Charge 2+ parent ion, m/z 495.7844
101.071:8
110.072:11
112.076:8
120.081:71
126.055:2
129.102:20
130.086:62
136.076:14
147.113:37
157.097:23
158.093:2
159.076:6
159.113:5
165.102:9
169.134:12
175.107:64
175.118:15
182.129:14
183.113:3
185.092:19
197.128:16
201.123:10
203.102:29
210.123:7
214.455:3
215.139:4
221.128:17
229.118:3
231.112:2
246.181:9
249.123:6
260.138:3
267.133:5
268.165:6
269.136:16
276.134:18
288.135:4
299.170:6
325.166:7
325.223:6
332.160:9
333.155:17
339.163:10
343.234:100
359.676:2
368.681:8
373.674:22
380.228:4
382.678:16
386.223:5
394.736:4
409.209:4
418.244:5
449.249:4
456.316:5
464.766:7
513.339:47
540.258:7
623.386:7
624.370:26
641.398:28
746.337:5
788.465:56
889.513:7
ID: TTFQGLPVK, firm
Modified residues: none; Monoisotopic mass: 989.5546 Da; Matched intensity: 72%; Cleavages seen: 8 of 8; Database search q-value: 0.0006; Taxon: Stylophora pistillata; Order not shown by the fragments: none
Assigned peaks:
  101.07 imm Q
  120.08 imm F
  129.10 y1-H2O+
  130.09 y1-NH3+
  147.11 y1+
  169.13 PV-CO internal
  175.11 a2+
  185.09 b2-H2O+
  197.13 PV internal
  203.10 b2+
  221.13 TF-CO internal
  231.11 TF-H2O internal
  246.18 y2+
  249.12 TF internal
  268.17 GLP internal
  276.13 FQ internal
  299.17 QGL internal
  325.22 y3-H2O+
  332.16 b3-H2O+
  333.16 FQG internal
  343.23 y3+
  386.22 y7-NH3++
  394.74 y7++
  456.32 y4+
  513.34 y5+
  624.37 y6-NH3+
  641.40 y6+
  788.47 y7+
  889.51 y8+

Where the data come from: Digestion enzyme: trypsin. Acquisition was done on Q Exactive HF.